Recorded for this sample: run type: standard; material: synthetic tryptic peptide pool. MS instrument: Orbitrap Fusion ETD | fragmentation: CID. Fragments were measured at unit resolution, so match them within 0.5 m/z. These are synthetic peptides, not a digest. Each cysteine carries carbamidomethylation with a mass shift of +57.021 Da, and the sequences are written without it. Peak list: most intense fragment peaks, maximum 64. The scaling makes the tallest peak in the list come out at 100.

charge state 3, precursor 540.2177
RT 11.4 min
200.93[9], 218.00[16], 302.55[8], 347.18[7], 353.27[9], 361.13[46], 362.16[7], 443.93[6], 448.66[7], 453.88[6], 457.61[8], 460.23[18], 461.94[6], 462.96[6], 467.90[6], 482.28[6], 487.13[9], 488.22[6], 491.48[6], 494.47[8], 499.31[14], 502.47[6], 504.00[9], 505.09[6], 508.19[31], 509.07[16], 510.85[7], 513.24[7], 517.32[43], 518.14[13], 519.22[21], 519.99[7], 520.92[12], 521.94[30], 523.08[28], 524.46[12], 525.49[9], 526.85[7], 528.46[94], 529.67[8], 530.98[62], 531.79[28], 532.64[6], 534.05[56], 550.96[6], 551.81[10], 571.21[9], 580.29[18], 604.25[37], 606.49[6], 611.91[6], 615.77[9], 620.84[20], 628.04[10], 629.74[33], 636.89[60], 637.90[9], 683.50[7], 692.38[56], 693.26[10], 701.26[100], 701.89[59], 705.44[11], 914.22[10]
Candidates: {"GCEGDHEETSGVGER": 0.99}
Modified residues: only the fixed ones | Elemental formula: C61H95N21O29S | Calculated monoisotopic mass: 1617.6325 Da | Share of listed intensity explained: 46% | Bonds covered: 9 of 14 | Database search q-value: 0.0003 | Neutral mass: 1617.631 Da | Peptide ends: one end was not made by the enzyme | Residues whose order the peaks leave open: G1-C2, G4-D5, G13-R15
Interpreted peaks:
  361.13 y3
  460.23 y4
  517.32 y5
  604.25 y6
  705.44 y7
  353.27 y7++
  482.28 y9++
  550.96 y10++
  636.89 y12++
  701.26 y13++
  218.00 b2
  347.18 b3
  519.22 b5
  914.22 b8
  457.61 b8++
  508.19 b9++
  551.81 b10++
  580.29 b11++
  629.74 b12++
  448.66 b8-H2O++
  571.21 b11-H2O++
  620.84 b12-H2O++
  499.31 b9-H2O++ or y5-H2O
  362.16 y3 13C
  518.14 y5 13C